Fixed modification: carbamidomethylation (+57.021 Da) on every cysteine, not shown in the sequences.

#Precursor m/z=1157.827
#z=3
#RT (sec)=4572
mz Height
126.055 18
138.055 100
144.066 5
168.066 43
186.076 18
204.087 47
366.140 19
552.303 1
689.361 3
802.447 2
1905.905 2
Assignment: not identified

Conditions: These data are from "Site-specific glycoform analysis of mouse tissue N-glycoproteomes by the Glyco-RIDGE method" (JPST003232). Taxon: Mus musculus. The sample: material: spleen. Proteolysis was carried out with trypsin. What were the spectra measured on? LTQ Orbitrap Velos.